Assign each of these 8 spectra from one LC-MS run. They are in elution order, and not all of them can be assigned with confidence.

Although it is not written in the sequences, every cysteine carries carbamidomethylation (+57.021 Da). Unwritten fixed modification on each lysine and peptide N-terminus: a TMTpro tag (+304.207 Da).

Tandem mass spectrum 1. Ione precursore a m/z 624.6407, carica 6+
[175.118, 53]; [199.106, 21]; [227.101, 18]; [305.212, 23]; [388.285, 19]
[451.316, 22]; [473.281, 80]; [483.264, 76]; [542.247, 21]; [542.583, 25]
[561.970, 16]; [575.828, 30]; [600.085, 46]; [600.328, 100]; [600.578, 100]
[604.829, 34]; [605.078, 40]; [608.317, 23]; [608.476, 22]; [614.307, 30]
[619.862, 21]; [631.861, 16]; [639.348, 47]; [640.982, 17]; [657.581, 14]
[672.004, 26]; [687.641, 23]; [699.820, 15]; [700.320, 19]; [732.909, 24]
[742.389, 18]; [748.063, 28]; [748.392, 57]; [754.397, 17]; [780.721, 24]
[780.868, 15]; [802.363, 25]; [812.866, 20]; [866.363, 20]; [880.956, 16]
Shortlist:
1) KTPEGRAS(+79.97)PAPGSGHPEGPGAHLDM(+15.99)NSLDR, 0.40
2) KT(+79.97)PEGRASPAPGSGHPEGPGAHLDM(+15.99)NSLDR, 0.10
3) KTPEGRASPAPGS(+79.97)GHPEGPGAHLDM(+15.99)NSLDR, 0.10
What each peak is (best match): 175.118 [y1] | 305.212 [whole tag] | 542.247 [y15^3] | 542.583 [y15^3 isotope] | 561.970 [b10^3] | 699.820 [y13^2] | 700.320 [y13^2 isotope] | 780.868 [y15-64^2] | 802.363 [y7-64] | 812.866 [y15^2] | 866.363 [y7]

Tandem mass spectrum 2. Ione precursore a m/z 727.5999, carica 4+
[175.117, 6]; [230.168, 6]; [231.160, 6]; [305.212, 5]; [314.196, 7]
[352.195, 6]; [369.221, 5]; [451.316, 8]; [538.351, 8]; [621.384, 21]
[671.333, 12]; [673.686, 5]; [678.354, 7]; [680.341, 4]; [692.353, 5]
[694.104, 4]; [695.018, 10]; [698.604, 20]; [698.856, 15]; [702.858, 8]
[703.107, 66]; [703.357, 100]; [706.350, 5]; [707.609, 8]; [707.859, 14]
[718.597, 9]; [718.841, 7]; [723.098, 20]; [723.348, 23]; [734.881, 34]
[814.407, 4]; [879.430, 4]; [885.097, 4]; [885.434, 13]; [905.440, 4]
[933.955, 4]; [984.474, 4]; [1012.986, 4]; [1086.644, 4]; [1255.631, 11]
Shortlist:
1) RPS(+79.97)GTGTGPEDGRPSLGSPYGQPPR, 0.95
2) RPSGT(+79.97)GTGPEDGRPSLGSPYGQPPR, 0.05
What each peak is (best match): 175.117 [y1] | 231.160 [b1^2] | 305.212 [whole tag] | 314.196 [b3-98^2] | 352.195 [y3-17] | 369.221 [y3] | 671.333 [b11-98^2] | 703.107 [p-98^4] | 703.357 [p-98^4 isotope] | 723.098 [p-18^4] | 723.348 [p-17^4] | 734.881 [y14^2] | 814.407 [y7] | 905.440 [y17^2] | 933.955 [y18^2] | 984.474 [y19^2] | 1012.986 [y20^2] | 1255.631 [y12]

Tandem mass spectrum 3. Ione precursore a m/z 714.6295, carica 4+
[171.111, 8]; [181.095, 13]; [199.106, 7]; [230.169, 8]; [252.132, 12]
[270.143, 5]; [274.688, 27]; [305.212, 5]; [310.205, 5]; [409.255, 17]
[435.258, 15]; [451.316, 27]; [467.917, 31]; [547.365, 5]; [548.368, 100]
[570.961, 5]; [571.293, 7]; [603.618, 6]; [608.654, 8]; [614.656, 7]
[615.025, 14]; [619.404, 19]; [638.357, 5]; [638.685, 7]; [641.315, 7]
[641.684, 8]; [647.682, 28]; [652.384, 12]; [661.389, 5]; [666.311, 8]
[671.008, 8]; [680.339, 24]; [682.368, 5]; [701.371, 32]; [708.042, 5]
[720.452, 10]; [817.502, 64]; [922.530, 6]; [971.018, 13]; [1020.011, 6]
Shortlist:
1) NRS(+79.97)SGKT(+79.97)PETLVPTAPK, 0.30
2) NRSS(+79.97)GKT(+79.97)PETLVPTAPK, 0.30
3) NRSSGKT(+79.97)PET(+79.97)LVPTAPK, 0.10
4) NRS(+79.97)S(+79.97)GKTPETLVPTAPK, 0.10
What each peak is (best match): 171.111 [int. PT-28] | 181.095 [int. PT-18] | 199.106 [int. PT] | 252.132 [int. PTA-18] | 270.143 [int. PTA] | 274.688 [y2^2] | 305.212 [whole tag] | 310.205 [y3^2] | 409.255 [y5^2] | 451.316 [y1] | 548.368 [y2] | 619.404 [y3] | 680.339 [b12^3] | 701.371 [b7-98^2] | 720.452 [y4] | 817.502 [y5] | 971.018 [b12-98^2] | 1020.011 [b12^2]

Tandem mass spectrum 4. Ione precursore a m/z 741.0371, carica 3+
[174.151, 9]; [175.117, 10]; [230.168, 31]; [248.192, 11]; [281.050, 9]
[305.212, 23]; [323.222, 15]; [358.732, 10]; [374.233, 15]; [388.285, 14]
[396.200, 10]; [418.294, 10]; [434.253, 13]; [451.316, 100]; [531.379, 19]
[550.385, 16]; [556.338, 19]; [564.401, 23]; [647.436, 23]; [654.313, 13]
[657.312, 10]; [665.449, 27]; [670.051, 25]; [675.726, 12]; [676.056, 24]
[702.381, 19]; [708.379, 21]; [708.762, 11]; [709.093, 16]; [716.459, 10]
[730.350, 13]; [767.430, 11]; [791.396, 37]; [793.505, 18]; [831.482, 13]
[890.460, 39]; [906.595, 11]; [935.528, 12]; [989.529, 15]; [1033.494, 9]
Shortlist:
1) EWNGVVSESDS(+79.97)PVK, 0.99
What each peak is: 305.212 [whole tag] | 358.732 [y4-98^2] | 434.253 [b1] | 451.316 [y1] | 550.385 [y2] | 647.436 [y3] | 657.312 [y9-18^2] | 708.379 [p-98^3] | 716.459 [y4-98] | 791.396 [b4] | 831.482 [y5-98] | 890.460 [b5] | 989.529 [b6]

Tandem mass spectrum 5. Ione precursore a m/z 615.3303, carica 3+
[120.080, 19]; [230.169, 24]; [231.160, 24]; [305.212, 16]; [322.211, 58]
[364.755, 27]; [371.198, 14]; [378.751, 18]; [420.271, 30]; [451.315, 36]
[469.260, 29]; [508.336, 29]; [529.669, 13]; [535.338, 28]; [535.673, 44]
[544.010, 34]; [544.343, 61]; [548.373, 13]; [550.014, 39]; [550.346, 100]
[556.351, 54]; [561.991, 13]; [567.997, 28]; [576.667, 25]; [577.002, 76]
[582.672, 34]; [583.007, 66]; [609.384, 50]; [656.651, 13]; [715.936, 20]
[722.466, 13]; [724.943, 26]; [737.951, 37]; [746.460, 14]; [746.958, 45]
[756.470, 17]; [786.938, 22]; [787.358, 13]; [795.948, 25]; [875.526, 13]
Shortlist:
1) RLS(+79.97)IT(+79.97)SLTGK, 0.80
2) RLS(+79.97)ITS(+79.97)LTGK, 0.15
What each peak is (best match): 231.160 [b1^2] | 305.212 [whole tag] | 322.211 [b3-98^2] | 371.198 [b3^2] | 378.751 [b4-98^2] | 451.315 [y1] | 469.260 [b5-98^2] | 508.336 [y2] | 582.672 [p-98^3] | 583.007 [p-98^3 isotope] | 609.384 [y3] | 722.466 [y4]

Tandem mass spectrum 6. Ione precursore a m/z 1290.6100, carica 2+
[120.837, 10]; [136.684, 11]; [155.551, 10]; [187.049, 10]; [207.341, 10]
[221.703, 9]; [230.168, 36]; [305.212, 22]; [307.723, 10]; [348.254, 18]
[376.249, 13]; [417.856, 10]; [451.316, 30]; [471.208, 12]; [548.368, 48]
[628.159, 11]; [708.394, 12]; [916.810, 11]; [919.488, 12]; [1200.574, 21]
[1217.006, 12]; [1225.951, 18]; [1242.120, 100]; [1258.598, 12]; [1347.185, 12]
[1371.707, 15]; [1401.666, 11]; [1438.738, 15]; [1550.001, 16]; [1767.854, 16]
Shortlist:
1) AGFQTEDFSLYACAS(+79.97)PK, 0.90
What each peak is: 305.212 [whole tag] | 348.254 [a1] | 376.249 [b1] | 451.316 [y1] | 548.368 [y2] | 708.394 [b4] | 919.488 [y6-98] | 1200.574 [b8]

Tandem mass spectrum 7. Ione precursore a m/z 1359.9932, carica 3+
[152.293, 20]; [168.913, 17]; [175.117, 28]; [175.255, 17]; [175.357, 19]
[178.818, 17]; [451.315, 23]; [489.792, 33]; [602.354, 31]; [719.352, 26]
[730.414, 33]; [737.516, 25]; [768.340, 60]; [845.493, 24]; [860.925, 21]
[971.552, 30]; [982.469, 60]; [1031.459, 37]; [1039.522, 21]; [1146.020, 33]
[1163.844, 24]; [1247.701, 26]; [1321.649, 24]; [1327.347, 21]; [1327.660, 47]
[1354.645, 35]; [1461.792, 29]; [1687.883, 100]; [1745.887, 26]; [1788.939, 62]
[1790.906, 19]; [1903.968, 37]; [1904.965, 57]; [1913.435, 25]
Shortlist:
1) KGS(+79.97)DDDGGDSPVQDIDTPEVDLYQLQVNTLR, 0.90
What each peak is: 175.117 [y1] | 489.792 [b4-98^2] | 602.354 [y5] | 719.352 [b9-98^2] | 730.414 [y6] | 737.516 [b1] | 768.340 [b9^2] | 860.925 [b12-98^2] | 971.552 [y8] | 982.469 [b14-98^2] | 1031.459 [b14^2] | 1247.701 [y10] | 1461.792 [y12] | 1687.883 [y14] | 1788.939 [y15] | 1903.968 [y16] | 1904.965 [y16 isotope]

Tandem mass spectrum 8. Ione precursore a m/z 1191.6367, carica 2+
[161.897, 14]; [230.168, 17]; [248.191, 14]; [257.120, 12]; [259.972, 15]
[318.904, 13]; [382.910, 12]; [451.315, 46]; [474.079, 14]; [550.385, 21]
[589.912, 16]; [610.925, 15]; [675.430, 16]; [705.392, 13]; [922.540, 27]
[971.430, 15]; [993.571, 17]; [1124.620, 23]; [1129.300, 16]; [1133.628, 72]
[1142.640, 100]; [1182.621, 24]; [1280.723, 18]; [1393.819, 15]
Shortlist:
1) S(+79.97)SSETILSSLAGSDIVK, 0.30
2) SSS(+79.97)ETILSSLAGSDIVK, 0.30
3) SS(+79.97)SETILSSLAGSDIVK, 0.25
What each peak is (best match): 451.315 [y1] | 550.385 [y2] | 922.540 [y6] | 971.430 [b6-18] | 993.571 [y7] | 1142.640 [p-98^2] | 1182.621 [p-18^2] | 1280.723 [y10] | 1393.819 [y11]

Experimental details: Species listed for the study: Homo sapiens and Bos taurus. The proteins had been digested by trypsin. The measurements used Orbitrap Ascend as the mass spectrometer and HCD for fragmentation.